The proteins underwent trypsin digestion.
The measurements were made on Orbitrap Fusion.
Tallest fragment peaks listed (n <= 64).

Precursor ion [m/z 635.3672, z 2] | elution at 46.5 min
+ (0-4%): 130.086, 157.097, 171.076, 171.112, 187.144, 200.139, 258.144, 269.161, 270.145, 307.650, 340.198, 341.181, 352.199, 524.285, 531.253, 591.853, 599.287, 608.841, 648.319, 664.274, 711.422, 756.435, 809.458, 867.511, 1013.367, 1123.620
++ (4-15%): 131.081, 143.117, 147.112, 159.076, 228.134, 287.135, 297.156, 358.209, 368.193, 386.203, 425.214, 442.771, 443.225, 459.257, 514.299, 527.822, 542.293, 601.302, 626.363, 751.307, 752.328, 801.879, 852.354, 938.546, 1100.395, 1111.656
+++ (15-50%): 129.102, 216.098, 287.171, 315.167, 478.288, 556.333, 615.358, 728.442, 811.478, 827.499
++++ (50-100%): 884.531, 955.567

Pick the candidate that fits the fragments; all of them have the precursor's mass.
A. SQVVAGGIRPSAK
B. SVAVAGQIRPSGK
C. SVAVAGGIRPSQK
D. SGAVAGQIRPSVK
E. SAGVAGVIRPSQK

E. Per candidate, the matched b and y ions number 10 for A, 4 for B, 9 for C, 13 for D and 20 for E.

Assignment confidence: almost certain, 99%
Fragment ions: 129.102 y1-H2O, 130.086 y1-NH3, 131.081 a2, 143.117 VA-CO internal, 147.112 y1, 157.097 GV internal, 159.076 b2, 171.112 VA internal, 216.098 b3, 228.134 AGV internal, 258.144 y2-NH3, 287.171 a4, 297.156 b4-H2O, 315.167 b4, 358.209 a5, 368.193 b5-H2O, 386.203 b5, 425.214 b6-H2O, 442.771 y8++, 443.225 b6, 459.257 y4, 478.288 y9++, 514.299 a7, 524.285 b7-H2O, 527.822 y10++, 542.293 b7, 556.333 y11++, 591.853 y12++, 615.358 y5, 626.363 precursor-H2O++, 728.442 y6, 811.478 b9, 867.511 y8-NH3, 884.531 y8, 938.546 y9-NH3, 955.567 y9, 1111.656 y11, 1123.620 b12